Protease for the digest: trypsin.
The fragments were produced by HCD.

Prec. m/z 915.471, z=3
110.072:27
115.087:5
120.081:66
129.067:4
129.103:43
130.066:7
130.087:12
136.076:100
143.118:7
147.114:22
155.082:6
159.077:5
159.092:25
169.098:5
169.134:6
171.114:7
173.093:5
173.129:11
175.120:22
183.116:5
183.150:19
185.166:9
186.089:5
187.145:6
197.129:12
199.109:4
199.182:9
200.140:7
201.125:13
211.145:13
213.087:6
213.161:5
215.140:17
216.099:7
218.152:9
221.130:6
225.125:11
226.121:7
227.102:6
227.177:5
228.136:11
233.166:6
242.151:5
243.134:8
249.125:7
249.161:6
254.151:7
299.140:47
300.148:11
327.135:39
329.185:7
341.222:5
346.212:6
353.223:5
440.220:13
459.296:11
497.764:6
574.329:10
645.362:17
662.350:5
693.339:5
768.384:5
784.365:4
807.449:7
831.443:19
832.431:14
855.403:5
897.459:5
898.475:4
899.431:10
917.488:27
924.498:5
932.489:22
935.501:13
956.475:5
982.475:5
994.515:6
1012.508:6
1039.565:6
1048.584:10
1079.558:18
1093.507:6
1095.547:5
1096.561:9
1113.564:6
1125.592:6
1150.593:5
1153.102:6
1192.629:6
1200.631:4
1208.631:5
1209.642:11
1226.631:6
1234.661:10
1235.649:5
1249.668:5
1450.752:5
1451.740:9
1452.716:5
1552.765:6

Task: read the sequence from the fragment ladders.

Precursor record: m/z 915.471 | charge 3+ | neutral mass 2743.391 Da.

y series, C-terminal residue first, counted from water plus a proton (19.018):
y1 147.114: +128.096 = K
y2 218.152: +71.038 = A
y3 346.212: +128.060 = Q
y4 459.296: +113.084 = L/I
y5 574.329: +115.033 = D
y6 645.362: +71.033 = A
y7 831.443: +186.081 = W
y8 932.489: +101.046 = T
y9 1079.558: +147.069 = F
y10 1192.629: +113.071 = L/I
Between the last y ion and the whole peptide (MH+): 1551.77 = a gap (residues unknown)

b series, N-terminal end first, starting from the mass of a proton (1.007):
b2 327.135: +326.128 = maybe Y + Y
b3 440.220: +113.085 = L/I
b(n) 768.384: +328.164 = a gap (residues unknown)
b(n) 924.498: +156.114 = R
b(n) 1150.593: +226.095 = a gap (could be E + P, in either order)
b(n) 1249.668: +99.075 = V
b(n) 1451.740: +202.072 = a gap (could be A + M, or C + V, or D + S, in either order)

Across the two ladders, b 1451.740 to the complement of y 1192.629: 101.04 = T

What the steps support is (326.128 Da)L(328.164 Da)R(226.095 Da)V(202.072 Da)TLFTWADLQAK; they leave the rest open. L = Leu or Ile.

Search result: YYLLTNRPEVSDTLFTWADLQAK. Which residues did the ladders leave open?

326.128 = YY (calculated 326.127)
328.164 = LTN (calculated 328.175)
226.095 = PE (calculated 226.095)
202.072 = SD (calculated 202.059)
Its calculated mass is 2743.386 Da, and the precursor gives 2743.391.

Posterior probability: 0.99
Assignments: 120.081 (F immonium), 129.103 (y1-H2O), 130.087 (y1-NH3), 136.076 (Y immonium), 147.114 (y1), 159.092 (W immonium), 187.145 (int LT-CO), 197.129 (int LT-H2O), 199.109 (int PE-CO), 199.182 (int LL-CO), 200.140 (y2-H2O), 201.125 (y2-NH3), 215.140 (int LT), 216.099 (int TN), 218.152 (y2), 221.130 (int FT-CO), 227.102 (int PE), 227.177 (int LL), 242.151 (int LQ), 249.125 (int FT), 299.140 (a2), 327.135 (b2), 329.185 (y3-NH3), 346.212 (y3), 440.220 (b3), 459.296 (y4), 574.329 (y5), 645.362 (y6), 768.384 (b6), 831.443 (y7), 924.498 (b7), 932.489 (y8), 1079.558 (y9), 1096.561 (y19 2+), 1150.593 (b9), 1153.102 (y20 2+), 1192.629 (y10), 1200.631 (y21-H2O 2+), 1209.642 (y21 2+), 1249.668 (b10), 1451.740 (b12), 1552.765 (b13)